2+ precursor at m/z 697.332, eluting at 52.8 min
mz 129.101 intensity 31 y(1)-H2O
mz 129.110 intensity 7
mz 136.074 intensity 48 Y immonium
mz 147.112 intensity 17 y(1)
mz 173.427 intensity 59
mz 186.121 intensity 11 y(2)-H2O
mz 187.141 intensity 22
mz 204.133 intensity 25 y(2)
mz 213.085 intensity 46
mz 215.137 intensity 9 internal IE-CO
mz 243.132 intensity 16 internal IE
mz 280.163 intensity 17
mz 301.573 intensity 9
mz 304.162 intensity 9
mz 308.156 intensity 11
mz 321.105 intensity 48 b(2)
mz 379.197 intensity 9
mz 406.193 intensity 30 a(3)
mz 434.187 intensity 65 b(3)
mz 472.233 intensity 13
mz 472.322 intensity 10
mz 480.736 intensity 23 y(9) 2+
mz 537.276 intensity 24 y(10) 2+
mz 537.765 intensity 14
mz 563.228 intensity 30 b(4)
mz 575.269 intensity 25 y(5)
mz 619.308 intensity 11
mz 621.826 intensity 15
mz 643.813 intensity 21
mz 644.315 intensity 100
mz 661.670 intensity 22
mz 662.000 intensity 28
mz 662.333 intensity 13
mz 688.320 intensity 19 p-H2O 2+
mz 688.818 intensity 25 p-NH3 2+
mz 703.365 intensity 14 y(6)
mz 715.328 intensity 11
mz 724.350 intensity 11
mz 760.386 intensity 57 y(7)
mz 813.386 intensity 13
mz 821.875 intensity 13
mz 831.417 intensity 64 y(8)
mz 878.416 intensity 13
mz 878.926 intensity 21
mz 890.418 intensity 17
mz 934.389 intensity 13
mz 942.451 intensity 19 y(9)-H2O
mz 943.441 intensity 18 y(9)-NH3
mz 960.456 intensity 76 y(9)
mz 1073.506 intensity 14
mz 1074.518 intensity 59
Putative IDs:
1) [+27.9949]-EYIEAGKDQQGK, probable
Modified residues: formylation on the N-terminus | Elemental formula: C59H92N16O23 | Calculated monoisotopic mass: 1392.6521 Da | Share of listed intensity explained: 53% | Bond coverage: 8 of 11 | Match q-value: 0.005 | Organism: Enterocloster citroniae | Stretches of unproven order: E1-Y2, D8-Q10

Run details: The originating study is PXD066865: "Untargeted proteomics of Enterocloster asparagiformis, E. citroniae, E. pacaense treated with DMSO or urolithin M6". Experimental condition: material: cell lysate; treatment: vehicle (DMSO); time: 4 h. The digestion used trypsin. Note that the instrument was Orbitrap Fusion.